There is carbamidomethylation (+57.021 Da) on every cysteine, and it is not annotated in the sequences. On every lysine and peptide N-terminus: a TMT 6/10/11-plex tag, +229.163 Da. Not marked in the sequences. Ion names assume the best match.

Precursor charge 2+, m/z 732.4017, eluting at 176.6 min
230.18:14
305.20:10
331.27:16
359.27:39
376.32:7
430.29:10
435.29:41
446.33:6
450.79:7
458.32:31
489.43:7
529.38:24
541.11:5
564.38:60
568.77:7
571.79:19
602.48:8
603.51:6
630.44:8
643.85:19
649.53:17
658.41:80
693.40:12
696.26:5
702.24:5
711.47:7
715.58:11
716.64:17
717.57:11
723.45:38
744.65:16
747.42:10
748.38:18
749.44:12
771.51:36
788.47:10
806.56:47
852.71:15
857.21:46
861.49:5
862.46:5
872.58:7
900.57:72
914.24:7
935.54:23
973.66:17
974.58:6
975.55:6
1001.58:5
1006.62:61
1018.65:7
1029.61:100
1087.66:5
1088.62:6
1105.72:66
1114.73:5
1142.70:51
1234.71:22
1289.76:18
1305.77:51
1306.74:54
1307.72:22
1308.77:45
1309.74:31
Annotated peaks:
mz,ion
305.20,y2-NH3+
331.27,a1+
359.27,b1+
430.29,a2+
435.29,y3+
458.32,b2+
529.38,b3+
564.38,y4+
630.44,a4+
658.41,b4+
693.40,y5+
723.45,p-H2O++
771.51,b5+
788.47,y6-H2O+
806.56,y6+
872.58,a6+
900.57,b6+
935.54,y7+
1001.58,a7+
1006.62,y8+
1029.61,b7+
1087.66,y9-H2O+
1088.62,y9-NH3+
1105.72,y9+
1114.73,a8+
1142.70,b8+
1289.76,b9+
Likeliest peptide: EVAELEEIFR (99%)
Modifications: only the fixed ones
Chemical formula: C63[13C]4H107N14[15N]O21
Monoisotopic mass: 1462.7870 Da
Precursor error: +1.2 ppm
Share of listed intensity explained: 61%
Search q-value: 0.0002
From protein: T-cell surface glycoprotein CD1b (CD1B, P29016)
Stretches of unproven order: none

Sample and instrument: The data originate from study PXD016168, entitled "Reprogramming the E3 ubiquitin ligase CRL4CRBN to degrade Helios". Sample organism: Homo sapiens. Experimental condition: run type: fraction series; strain: Jurkat; material: cells; health: T-cell acute lymphoblastic leukemia cell line; time: 4 hours; tmt channels: vehicle (DMSO) x3, ALV1 1 µM, ALV2 1 µM; fraction: 15. For digestion, trypsin was used. Spectra were recorded on Orbitrap Fusion Lumos using CID fragmentation. Low-resolution MS/MS; allow 0.5 m/z on fragment masses.